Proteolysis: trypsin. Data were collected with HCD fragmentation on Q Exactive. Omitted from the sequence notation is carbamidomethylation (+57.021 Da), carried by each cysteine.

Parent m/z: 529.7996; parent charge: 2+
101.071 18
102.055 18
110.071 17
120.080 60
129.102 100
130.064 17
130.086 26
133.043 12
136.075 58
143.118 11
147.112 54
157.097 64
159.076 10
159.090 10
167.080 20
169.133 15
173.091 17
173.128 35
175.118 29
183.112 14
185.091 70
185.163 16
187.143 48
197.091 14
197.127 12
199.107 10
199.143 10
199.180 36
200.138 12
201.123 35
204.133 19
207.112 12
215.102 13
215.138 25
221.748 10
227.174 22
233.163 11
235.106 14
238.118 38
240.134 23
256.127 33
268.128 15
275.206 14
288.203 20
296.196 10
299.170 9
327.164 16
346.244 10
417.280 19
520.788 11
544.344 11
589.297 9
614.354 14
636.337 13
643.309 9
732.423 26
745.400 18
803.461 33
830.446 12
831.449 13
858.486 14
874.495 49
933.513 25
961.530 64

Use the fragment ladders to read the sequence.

Taking the precursor at m/z 529.7996 with its charge of 2+, we get a neutral mass of 1057.585 Da.

y ladder, starting at 19.018 for water plus a proton, read from the C-terminus:
y1 147.112: +128.094 = K
y2 275.206: +128.094 = K
y3 346.244: +71.038 = A
y4 417.280: +71.036 = A
y(n) 732.423: +315.143 = a gap that this step does not resolve
y(n) 803.461: +71.038 = A
y(n) 874.495: +71.034 = A
y(n) 961.530: +87.035 = S
From: last y ion; to: whole peptide (MH+); difference: 97.06 = P

Reading from the N-terminal end, the b series starts at a proton (1.007):
b2 185.091: +184.084 = a gap (could be P + S, in either order)
b3 256.127: +71.036 = A
b4 327.164: +71.037 = A

What the steps support is PSAA[gap 315.143]AAKK; they leave the rest open.

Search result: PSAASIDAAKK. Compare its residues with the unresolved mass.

The gap of 315.143 is SID, calculated 315.143.
Its calculated mass is 1057.577 Da, and the precursor gives 1057.585.

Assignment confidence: very likely, 90%
Annotated peaks:
* 129.10 = y1-H2O
* 130.09 = y1-NH3
* 147.11 = y1
* 157.10 = a2
* 167.08 = b2-H2O
* 185.09 = b2
* 238.12 = b3-H2O
* 256.13 = b3
* 275.21 = y2
* 299.17 = a4
* 327.16 = b4
* 346.24 = y3
* 417.28 = y4
* 520.79 = precursor-H2O++
* 732.42 = y7
* 803.46 = y8
* 874.50 = y9
* 961.53 = y10